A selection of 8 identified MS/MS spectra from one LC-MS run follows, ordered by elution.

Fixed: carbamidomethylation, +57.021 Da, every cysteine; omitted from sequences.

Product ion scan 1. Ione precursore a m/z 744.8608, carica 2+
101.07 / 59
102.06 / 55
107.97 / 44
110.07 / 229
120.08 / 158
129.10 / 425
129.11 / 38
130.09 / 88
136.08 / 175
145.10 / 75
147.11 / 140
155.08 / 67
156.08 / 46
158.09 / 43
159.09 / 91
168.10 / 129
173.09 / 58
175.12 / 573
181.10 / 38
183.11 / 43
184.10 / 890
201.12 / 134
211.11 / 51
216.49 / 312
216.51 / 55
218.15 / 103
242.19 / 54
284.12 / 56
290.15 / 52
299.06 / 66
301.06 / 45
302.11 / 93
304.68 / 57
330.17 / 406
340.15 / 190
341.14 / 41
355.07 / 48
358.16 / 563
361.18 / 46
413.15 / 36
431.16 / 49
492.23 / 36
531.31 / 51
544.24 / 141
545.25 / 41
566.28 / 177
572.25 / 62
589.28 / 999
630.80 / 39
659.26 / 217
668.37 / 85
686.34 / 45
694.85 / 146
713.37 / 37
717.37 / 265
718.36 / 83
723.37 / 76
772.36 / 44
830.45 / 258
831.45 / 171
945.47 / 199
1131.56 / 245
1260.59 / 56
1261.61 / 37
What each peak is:
ion	m/z
y_1 +R	175.12
y_2 +D	290.15
y_3 +A	361.18
y_4 +M	492.23
y_5 +P	589.28
y_6 +K	717.37
y_7 +L	830.45
y_8 +D	945.47
y_9 +W	1131.56
y_9(2+)	566.28
y_10 +E	1260.59
y_10(2+)	630.80
b_2 +K[+100.0160]E	358.16
b_3 +W	544.24
b_4 +D	659.26
b_5 +L	772.36
y_1-NH3	158.09
y_5-NH3	572.25
b_2-H2O	340.15
b_2-NH3	341.14
a_1	201.12
a_2	330.17
int(LK)	242.19
int(WD)	302.11
int(EWD-H2O)	413.15
int(EWD)	431.16
immonium E	102.06
immonium R	129.11
immonium W	159.09
Potential peptides:
- K[+100.0160]EWDLKPMADR	99%
Chemical formula: C65H101N17O21S
Calculated mass: 1487.7079 Da
Species: Mus musculus
Neutral mass: 1487.707 Da
Order not fixed by the main ion series: none

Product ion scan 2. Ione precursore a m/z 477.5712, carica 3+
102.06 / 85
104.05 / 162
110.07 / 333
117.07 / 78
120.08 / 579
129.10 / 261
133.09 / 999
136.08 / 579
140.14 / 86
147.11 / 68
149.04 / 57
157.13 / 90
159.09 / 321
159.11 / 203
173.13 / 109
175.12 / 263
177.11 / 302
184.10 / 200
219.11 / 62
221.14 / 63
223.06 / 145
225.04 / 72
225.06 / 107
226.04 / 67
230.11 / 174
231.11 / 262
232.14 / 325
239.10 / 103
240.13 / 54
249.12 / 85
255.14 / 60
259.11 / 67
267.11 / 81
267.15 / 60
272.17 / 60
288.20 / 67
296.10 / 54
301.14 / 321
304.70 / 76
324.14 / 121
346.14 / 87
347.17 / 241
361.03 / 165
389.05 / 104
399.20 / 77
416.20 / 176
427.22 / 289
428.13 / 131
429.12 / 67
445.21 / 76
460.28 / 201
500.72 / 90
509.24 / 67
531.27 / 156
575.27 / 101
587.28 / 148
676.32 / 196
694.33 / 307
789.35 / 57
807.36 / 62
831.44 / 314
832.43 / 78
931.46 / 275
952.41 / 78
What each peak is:
ion	m/z
y_1 +R	175.12
y_2 +P	272.17
y_4 +VC	531.27
y_5 +Y	694.33
y_6(2+) +H	416.20
y_7(2+) +W	509.24
y_9(2+) +GV	587.28
y_2-NH3	255.14
y_7-NH3(2+)	500.72
b_3-H2O	240.13
a_2	117.07
immonium H	110.07
immonium Y	136.08
immonium W	159.09
Potential peptides:
- GSIGVWHYVCPR	99%
Chemical formula: C65H95N19O16S
Calculated mass: 1429.6925 Da
Species: Mus musculus
Neutral mass: 1429.692 Da
Order not fixed by the main ion series: G1-I3, G4-V5, V9-C10

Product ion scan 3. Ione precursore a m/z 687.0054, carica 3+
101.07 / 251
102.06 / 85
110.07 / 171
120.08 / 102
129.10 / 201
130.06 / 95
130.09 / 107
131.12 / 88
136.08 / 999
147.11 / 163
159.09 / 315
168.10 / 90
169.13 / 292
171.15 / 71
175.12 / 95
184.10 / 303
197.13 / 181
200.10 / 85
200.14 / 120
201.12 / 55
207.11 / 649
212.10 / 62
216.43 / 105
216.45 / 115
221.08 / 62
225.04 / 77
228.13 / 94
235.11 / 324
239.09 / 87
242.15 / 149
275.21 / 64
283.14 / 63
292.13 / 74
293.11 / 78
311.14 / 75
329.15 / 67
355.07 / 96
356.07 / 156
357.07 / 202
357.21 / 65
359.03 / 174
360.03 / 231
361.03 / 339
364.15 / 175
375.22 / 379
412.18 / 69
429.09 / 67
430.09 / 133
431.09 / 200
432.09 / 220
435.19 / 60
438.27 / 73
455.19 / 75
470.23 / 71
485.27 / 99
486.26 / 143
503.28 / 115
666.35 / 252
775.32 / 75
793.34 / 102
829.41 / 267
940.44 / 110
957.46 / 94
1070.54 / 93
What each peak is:
ion	m/z
y_1 +K	147.11
y_2 +K[+100.0160]	375.22
y_3 +Q	503.28
y_4 +Y	666.35
y_5 +Y	829.41
y_6 +Q	957.46
y_7 +L	1070.54
b_2 +AY	235.11
b_3 +E	364.15
b_4 +A	435.19
b_7 +QTE	793.34
y_1-H2O	129.10
y_1-NH3	130.09
y_2-H2O	357.21
y_3-H2O	485.27
y_3-NH3	486.26
y_6-NH3	940.44
b_7-H2O	775.32
a_2	207.11
int(PV-CO)	169.13
int(PV)	197.13
int(AQ)	200.10
int(LQ)	242.15
int(QY)	292.13
int(YE)	293.11
int(EAQ-H2O)	311.14
int(EAQ)	329.15
int(PVLQ)	438.27
int(QYY)	455.19
immonium Q	101.07
immonium E	102.06
immonium Y	136.08
Potential peptides:
- AYEAQTEPVLQYYQK[+100.0160]K	99%
Chemical formula: C94H139N21O31
Calculated mass: 2057.9946 Da
Species: Mus musculus
Neutral mass: 2057.994 Da
Order not fixed by the main ion series: A1-Y2, Q5-E7, P8-V9

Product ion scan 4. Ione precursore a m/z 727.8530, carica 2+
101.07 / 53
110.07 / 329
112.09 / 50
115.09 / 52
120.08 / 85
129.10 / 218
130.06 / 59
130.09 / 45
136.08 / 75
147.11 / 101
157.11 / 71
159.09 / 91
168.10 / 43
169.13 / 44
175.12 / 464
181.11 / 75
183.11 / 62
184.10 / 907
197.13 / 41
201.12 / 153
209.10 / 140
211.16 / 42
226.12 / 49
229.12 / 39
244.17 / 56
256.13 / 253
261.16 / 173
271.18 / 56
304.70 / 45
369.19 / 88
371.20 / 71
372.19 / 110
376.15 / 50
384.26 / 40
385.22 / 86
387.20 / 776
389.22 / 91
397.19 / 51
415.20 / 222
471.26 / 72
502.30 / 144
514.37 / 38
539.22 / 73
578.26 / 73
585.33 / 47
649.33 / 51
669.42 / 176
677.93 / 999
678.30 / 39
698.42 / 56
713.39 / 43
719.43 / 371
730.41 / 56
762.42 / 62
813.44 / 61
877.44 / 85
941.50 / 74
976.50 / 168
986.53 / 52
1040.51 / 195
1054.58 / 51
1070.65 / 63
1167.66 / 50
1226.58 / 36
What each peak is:
ion	m/z
y_1 +K	147.11
y_2 +N	261.16
y_3 +Q	389.22
y_4 +I	502.30
y_5 +M[+15.9949]	649.33
y_6 +L	762.42
y_7 +D	877.44
y_8 +Y	1040.51
y_9 +W	1226.58
b_2 +K[+100.0160]W	415.20
b_3 +Y	578.26
y_1-H2O	129.10
y_1-NH3	130.09
y_3-H2O	371.20
y_3-NH3	372.19
y_5-CH4SO	585.33
y_6-CH4SO	698.42
y_8-CH4SO	976.50
b_2-H2O	397.19
a_1	201.12
a_2	387.20
int(DLM[+15.9949])	376.15
int(YDLM[+15.9949])	539.22
immonium Q	101.07
immonium Y	136.08
immonium W	159.09
Potential peptides:
- K[+100.0160]WYDLM[+15.9949]IQNK	99%
Chemical formula: C66H99N15O20S
Calculated mass: 1453.6912 Da
Species: Mus musculus
Neutral mass: 1453.691 Da
Order not fixed by the main ion series: none

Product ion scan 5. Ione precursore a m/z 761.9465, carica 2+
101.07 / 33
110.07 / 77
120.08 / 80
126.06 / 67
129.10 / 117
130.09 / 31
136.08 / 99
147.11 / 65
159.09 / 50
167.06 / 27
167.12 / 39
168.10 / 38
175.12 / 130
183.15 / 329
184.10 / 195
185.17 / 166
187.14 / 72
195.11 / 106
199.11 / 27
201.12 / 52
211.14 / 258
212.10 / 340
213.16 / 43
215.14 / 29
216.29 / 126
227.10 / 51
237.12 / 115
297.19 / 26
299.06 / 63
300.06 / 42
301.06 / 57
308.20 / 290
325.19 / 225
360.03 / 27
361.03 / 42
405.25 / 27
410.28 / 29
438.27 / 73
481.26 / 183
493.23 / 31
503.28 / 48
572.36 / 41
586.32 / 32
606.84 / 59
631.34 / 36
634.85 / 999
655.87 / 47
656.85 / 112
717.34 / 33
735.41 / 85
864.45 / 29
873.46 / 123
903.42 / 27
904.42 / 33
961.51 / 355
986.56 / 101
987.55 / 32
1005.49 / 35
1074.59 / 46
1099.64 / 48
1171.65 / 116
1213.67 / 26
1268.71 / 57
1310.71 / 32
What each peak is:
ion	m/z
y_1 +K	147.11
y_4 +GK[+100.0160]A	503.28
y_5 +Q	631.34
y_7 +LE	873.46
y_8 +L	986.56
y_9 +I	1099.64
y_10 +N	1213.67
y_11 +P	1310.71
y_11(2+)	655.87
b_2 +IV	213.16
y_1-H2O	129.10
y_1-NH3	130.09
y_2-NH3	201.12
a_2	185.17
immonium Q	101.07
Potential peptides:
- IVPNILLEQGK[+100.0160]AK	90%
Chemical formula: C69H119N17O21
Calculated mass: 1521.8766 Da
Species: Mus musculus
Neutral mass: 1521.878 Da
Order not fixed by the main ion series: I1-V2, L7-E8, G10-A12

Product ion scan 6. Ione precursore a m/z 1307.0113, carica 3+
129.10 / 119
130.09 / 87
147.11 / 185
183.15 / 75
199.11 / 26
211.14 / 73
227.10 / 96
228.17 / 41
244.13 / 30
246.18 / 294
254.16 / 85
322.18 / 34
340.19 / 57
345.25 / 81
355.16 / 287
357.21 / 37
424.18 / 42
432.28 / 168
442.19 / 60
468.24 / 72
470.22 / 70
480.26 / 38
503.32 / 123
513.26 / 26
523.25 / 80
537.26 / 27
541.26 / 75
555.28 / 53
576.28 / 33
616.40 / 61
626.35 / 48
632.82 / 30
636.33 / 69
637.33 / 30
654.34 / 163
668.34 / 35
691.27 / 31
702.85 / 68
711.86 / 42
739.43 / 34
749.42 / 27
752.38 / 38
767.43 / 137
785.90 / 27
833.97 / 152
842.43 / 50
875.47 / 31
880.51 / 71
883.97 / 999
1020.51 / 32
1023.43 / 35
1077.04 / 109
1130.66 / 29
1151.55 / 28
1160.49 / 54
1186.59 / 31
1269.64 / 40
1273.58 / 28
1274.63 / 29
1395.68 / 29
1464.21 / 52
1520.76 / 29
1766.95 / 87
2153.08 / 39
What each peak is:
ion	m/z
y_1 +K	147.11
y_2 +V	246.18
y_3 +V	345.25
y_4 +S	432.28
y_5 +A	503.32
y_6 +I	616.40
y_14	1766.95
y_14(2+)	883.97
b_2 +IP	211.14
b_3 +E	340.19
b_4 +Q	468.24
b_5 +S	555.28
b_6 +V	654.34
b_7 +L	767.43
b_8 +L	880.51
b_10 +LH	1130.66
b_15(2+)	842.43
b_20	2153.08
b_20(2+)	1077.04
y_1-H2O	129.10
y_1-NH3	130.09
y_2-H2O	228.17
y_14-NH3(2+)	875.47
b_3-H2O	322.18
b_5-H2O	537.26
b_6-H2O	636.33
b_7-H2O	749.42
a_2	183.15
a_6	626.35
a_7	739.43
int(PT)	199.11
int(PE)	227.10
int(PR)	254.16
int(PEQ)	355.16
int(ASVV)	357.21
int(PEQS)	442.19
int(PTGVD)	470.22
int(PRPE)	480.26
int(PEQSV)	541.26
Potential peptides:
- IPEQSVLLLHACAHNPTGVDPRPEQWK[+100.0160]EIASVVK	90%
Chemical formula: C174H276N48O53S
Calculated mass: 3918.0098 Da
Species: Mus musculus
Neutral mass: 3918.012 Da
Order not fixed by the main ion series: I1-P2, L9-H10, A11-N15, P16-D20, P21-E28

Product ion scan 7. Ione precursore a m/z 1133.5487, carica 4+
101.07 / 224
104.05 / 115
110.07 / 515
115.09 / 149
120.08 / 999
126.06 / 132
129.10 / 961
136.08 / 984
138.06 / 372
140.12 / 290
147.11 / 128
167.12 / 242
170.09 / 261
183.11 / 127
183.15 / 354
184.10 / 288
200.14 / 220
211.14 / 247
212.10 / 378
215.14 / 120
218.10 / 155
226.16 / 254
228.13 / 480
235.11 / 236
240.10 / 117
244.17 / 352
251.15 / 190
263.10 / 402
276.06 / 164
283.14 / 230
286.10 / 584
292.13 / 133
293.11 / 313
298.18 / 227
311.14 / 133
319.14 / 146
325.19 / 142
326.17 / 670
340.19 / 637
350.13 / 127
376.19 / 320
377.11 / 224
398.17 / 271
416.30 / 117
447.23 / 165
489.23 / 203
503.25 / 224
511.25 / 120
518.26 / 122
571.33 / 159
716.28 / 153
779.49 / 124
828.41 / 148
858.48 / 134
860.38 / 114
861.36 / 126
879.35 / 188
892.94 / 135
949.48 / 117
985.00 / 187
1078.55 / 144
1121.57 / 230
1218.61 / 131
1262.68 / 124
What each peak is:
ion	m/z
y_1 +K	147.11
y_7	779.49
y_16(2+)	892.94
y_17(2+) +L	949.48
y_18(2+) +A	985.00
y_21(2+) +SSV	1121.57
b_2 +DC	276.06
b_3 +T	377.11
b_6 +PIE	716.28
b_7 +Y	879.35
y_1-H2O	129.10
int(PIE)	340.19
int(SFD)	350.13
int(FDL)	376.19
int(PDGQ)	398.17
int(YPK[+100.0160])	489.23
int(PIEY)	503.25
int(PDGQI)	511.25
int(PIEYPK[+100.0160])	828.41
immonium Q	101.07
immonium H	110.07
immonium F	120.08
immonium Y	136.08
Potential peptides:
- DCTPIEYPK[+100.0160]PDGQISFDLLSSVALSGTNHEHDQPAHLTLK	90%
Chemical formula: C198H304N52O68S
Calculated mass: 4530.1649 Da
Species: Mus musculus
Neutral mass: 4530.166 Da
Order not fixed by the main ion series: D1-C2, P4-E6, P8-L19, S20-V22, S25-Q33, P34-L39

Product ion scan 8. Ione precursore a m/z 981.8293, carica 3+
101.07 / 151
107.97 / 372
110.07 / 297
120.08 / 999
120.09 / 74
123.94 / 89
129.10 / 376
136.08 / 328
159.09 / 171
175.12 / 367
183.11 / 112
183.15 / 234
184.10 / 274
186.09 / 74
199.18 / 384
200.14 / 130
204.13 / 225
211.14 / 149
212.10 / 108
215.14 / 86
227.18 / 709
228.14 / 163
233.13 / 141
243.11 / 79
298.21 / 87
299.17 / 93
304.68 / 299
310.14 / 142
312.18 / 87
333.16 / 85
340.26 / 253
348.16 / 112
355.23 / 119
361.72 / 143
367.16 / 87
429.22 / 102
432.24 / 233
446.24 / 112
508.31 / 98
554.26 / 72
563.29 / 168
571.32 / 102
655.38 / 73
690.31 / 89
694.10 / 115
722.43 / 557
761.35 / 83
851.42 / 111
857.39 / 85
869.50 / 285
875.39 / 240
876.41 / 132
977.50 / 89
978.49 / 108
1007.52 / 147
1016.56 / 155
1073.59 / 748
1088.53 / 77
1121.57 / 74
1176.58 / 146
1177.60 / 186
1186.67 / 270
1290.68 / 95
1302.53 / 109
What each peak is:
ion	m/z
y_1 +R	175.12
y_2 +H	312.18
y_6	722.43
y_6(2+)	361.72
y_7 +F	869.50
y_8 +F	1016.56
y_9 +G	1073.59
y_10 +L	1186.67
b_3 +LSM[+15.9949]	348.16
b_5 +NK[+100.0160]	690.31
b_6 +A	761.35
b_7 +N	875.39
y_5-NH3(2+)	304.68
b_2-H2O	183.11
b_7-H2O	857.39
int(AN)	186.09
int(LL-CO)	199.18
int(NP)	212.10
int(TL)	215.14
int(LL)	227.18
immonium H	110.07
immonium F	120.08
immonium Y	136.08
Potential peptides:
- LSM[+15.9949]NK[+100.0160]ANPYSSFSTLLGFFPSIIHR	90%
Chemical formula: C135H203N33O39S
Calculated mass: 2942.4637 Da
Neutral mass: 2942.466 Da
Order not fixed by the main ion series: L1-M3, N4-K5, P8-L15, P20-I23

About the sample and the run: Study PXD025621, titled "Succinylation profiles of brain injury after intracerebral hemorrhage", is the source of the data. Sample: Mus musculus. Sample details: strain: C57BL/6; material: brain tissue; treatment: sham (saline injection); time: 3 days after surgery; extract: succinyllysine-enriched peptides. The protease used was trypsin. Mass spectrometer: Q Exactive HF. Fragmentation method: HCD.